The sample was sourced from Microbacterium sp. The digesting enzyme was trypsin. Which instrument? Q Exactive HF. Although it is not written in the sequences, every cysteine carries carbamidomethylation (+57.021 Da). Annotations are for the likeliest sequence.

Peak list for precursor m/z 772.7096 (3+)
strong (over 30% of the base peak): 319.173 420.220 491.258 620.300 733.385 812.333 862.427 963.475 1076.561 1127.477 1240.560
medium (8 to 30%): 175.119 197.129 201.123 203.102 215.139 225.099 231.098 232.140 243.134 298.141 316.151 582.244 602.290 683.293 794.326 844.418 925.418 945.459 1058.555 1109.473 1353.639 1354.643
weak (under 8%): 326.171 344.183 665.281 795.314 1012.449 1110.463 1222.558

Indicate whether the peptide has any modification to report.
No reportable modification.

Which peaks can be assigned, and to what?
175.12	y1
232.14	y2
319.17	y3
420.22	y4
491.26	y5
620.30	y6
733.39	y7
862.43	y8
963.48	y9
1076.56	y10
225.10	b2
582.24	b5
683.29	b6
812.33	b7
925.42	b8
1012.45	b9
1127.48	b10
1240.56	b11
1353.64	b12
602.29	y6-H2O
844.42	y8-H2O
945.46	y9-H2O
1058.56	y10-H2O
665.28	b6-H2O
794.33	b7-H2O
795.31	b7-NH3
1109.47	b10-H2O
1222.56	b11-H2O
197.13	int. LT-H2O
201.12	int. LS
203.10	int. TE-CO
215.14	int. LT
231.10	int. TE
243.13	int. EL
298.14	int. LSD-H2O
316.15	int. LSD
326.17	int. TEL-H2O
344.18	int. TEL
1354.64	b12 isotope

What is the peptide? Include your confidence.
HSWGNTELSDLLTELEATSGR 99%